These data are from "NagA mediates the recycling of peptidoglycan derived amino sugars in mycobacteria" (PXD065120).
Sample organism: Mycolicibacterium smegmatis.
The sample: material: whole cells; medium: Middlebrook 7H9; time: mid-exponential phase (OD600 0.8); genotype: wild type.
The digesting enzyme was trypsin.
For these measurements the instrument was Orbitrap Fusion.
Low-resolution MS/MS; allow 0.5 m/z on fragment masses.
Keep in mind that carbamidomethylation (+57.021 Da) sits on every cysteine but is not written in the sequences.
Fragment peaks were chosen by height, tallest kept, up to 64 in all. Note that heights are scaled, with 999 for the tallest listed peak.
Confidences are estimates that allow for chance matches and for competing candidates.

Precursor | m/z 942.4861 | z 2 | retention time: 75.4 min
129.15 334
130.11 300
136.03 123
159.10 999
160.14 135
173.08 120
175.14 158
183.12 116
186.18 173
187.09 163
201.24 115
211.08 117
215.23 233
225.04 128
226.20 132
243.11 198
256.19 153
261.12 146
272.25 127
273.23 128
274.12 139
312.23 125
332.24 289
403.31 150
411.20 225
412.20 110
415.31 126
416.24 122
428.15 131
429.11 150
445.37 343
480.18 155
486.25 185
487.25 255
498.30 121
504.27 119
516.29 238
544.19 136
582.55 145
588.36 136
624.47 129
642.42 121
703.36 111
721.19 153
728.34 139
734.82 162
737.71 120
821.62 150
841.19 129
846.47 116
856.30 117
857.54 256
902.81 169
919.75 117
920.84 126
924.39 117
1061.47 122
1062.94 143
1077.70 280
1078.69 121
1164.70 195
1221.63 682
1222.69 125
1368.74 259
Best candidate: EIWSFGSGYGGNALLGKK (confident, 99%)
Modified residues: none; Precursor mass error: -0.1 ppm; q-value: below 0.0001; Source protein: Phosphoenolpyruvate carboxykinase [GTP] (pckG, A0QP32); Protein positions: 212-229; Species: Mycolicibacterium smegmatis
Matched peaks:
mz,ion
332.24,y3
445.37,y4
857.54,y9
1077.70,y11
1164.70,y12
1221.63,y13
1368.74,y14
821.62,y16++
243.11,b2
516.29,b4
129.15,y1-H2O
411.20,b3-H2O
498.30,b4-H2O
846.47,b8-H2O
215.23,a2
136.03,imm. Y
159.10,imm. W
1078.69,y11 isotope
1222.69,y13 isotope